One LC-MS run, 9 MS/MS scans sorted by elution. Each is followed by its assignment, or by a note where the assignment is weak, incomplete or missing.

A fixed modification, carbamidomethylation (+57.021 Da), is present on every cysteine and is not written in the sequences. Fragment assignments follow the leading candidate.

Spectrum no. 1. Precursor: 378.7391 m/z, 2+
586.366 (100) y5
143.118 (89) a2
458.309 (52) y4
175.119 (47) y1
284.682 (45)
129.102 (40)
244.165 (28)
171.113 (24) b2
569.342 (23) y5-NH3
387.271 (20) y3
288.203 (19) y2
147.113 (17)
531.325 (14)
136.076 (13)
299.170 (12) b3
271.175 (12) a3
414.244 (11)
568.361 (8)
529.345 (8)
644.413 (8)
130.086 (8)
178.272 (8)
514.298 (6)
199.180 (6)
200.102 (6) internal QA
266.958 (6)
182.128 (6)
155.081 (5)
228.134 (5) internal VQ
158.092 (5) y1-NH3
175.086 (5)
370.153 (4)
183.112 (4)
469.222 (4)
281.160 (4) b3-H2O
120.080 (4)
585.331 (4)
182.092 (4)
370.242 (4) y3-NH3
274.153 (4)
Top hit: AVQAVLR
Confidence in the match: 80%
Could also be: none found

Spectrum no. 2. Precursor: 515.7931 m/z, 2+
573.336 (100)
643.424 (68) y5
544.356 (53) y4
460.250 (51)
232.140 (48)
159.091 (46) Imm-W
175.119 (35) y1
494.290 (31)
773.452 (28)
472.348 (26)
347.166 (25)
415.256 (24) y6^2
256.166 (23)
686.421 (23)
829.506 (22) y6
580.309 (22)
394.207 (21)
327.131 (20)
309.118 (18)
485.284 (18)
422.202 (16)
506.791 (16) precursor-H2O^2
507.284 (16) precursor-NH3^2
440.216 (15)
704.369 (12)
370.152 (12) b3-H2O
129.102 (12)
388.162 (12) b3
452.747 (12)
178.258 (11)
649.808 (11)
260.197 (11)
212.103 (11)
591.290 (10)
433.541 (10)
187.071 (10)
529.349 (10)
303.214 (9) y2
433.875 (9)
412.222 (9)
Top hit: (+43.01)-GTWVQLKR
Confidence in the match: 75%
Could also be: none found

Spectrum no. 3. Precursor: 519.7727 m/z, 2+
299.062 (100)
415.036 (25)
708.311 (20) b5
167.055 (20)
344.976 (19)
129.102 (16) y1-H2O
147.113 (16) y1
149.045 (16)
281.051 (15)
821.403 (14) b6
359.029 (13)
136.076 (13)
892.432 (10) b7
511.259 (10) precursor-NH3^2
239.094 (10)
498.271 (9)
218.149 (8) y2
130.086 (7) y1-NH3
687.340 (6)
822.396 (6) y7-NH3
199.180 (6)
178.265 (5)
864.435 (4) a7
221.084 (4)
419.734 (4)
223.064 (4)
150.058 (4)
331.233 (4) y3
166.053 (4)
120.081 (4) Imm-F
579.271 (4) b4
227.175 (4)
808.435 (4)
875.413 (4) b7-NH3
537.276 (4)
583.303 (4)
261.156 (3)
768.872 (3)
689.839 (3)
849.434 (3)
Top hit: (+43.01)-RFTMELAK
Confidence in the match: 65%
Could also be: none found

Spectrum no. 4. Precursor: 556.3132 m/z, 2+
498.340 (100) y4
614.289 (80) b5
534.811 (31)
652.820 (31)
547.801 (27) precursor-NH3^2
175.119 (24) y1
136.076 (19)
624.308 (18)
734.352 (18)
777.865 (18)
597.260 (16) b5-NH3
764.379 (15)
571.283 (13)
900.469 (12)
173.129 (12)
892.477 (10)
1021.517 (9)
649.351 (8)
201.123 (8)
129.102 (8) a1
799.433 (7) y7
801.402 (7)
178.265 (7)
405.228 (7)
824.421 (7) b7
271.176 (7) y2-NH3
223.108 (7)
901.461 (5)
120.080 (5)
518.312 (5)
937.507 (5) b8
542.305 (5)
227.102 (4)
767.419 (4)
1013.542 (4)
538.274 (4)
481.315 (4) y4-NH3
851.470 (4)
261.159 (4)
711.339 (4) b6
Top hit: (+43.01)-LRDADPILR
Confidence in the match: 70%
Could also be: none found

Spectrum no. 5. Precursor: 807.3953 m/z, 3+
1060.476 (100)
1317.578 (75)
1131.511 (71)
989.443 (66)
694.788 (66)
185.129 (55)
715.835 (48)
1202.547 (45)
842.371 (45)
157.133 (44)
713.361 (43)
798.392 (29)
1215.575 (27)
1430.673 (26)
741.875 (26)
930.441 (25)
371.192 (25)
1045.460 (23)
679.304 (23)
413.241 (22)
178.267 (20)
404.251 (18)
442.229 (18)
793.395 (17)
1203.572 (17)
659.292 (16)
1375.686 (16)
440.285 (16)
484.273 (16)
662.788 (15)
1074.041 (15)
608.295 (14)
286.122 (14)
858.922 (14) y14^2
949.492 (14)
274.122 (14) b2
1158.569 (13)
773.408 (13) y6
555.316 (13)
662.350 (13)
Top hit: LCSTQLSLNCPLCVNPVCRK as its M+1 isotope
Confidence in the match: 60%
Could also be: none found

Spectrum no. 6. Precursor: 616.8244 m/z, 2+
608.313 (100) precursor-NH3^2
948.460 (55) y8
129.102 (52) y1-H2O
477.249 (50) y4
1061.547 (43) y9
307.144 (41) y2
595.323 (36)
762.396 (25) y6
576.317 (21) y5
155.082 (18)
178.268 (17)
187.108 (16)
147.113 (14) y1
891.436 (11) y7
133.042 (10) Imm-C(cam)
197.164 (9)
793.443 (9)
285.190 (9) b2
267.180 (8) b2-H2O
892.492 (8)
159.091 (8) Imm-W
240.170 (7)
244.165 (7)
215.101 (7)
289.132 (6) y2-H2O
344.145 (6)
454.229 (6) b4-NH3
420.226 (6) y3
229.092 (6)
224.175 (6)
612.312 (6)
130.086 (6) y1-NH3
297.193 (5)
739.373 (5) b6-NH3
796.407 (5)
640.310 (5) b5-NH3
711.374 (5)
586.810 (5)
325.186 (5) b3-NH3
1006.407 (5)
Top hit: (+43.01)-KLGEWVGLCK
Confidence in the match: 85%
Could also be: none found

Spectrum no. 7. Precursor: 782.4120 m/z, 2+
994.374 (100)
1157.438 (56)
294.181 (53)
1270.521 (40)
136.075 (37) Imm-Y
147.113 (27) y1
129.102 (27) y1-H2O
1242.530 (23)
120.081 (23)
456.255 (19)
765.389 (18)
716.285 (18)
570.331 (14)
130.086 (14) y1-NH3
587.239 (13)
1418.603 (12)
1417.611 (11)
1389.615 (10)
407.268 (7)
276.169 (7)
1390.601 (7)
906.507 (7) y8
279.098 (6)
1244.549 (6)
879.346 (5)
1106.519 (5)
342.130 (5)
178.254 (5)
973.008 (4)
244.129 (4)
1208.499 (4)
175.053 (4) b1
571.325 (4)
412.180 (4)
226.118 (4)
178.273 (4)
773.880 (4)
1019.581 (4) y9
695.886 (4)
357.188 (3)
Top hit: (+43.01)-MLGEALSKNPGYIK
Confidence in the match: 40%
Could also be: none found

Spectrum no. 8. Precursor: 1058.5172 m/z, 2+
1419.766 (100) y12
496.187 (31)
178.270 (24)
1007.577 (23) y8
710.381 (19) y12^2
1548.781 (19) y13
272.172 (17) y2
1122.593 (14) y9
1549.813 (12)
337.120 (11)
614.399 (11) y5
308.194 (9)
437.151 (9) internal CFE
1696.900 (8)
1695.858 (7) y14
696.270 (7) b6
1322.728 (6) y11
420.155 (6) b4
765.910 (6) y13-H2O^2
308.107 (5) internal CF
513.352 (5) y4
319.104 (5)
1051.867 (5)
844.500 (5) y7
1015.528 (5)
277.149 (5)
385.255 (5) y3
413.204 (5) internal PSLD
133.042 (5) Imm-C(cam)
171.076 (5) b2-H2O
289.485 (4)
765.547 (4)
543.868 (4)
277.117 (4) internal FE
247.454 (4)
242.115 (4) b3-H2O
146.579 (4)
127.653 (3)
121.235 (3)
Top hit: TSACFEPSLDYMVTKIPR as its M+1 isotope
Confidence in the match: 99%
Could also be: none found

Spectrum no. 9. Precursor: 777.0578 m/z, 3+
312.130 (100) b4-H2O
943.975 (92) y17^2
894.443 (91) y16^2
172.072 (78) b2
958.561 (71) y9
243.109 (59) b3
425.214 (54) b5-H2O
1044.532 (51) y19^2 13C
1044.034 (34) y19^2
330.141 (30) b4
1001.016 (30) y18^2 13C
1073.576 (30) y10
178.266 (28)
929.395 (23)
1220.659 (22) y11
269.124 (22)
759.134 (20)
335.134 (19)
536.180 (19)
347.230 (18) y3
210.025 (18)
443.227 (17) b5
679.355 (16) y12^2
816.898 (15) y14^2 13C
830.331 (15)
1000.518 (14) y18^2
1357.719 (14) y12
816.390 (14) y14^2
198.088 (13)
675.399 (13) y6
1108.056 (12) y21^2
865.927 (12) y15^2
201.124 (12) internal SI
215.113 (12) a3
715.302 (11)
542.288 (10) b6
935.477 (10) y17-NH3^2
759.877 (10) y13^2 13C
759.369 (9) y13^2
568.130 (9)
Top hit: (+43.01)-AGASIVGVNCHFDPSVSLQTVK
Confidence in the match: 90%
Could also be: none found

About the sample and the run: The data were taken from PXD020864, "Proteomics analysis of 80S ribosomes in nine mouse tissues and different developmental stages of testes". The sample was sourced from Mus musculus. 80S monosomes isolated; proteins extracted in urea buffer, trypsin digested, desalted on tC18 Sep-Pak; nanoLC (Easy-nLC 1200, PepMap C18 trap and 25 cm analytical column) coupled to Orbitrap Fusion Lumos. Experimental condition: material: liver; time: adult; extract: 80S ribosome (monosome) proteins. For digestion, trypsin was used. How were the spectra acquired? On Orbitrap Fusion Lumos, using HCD.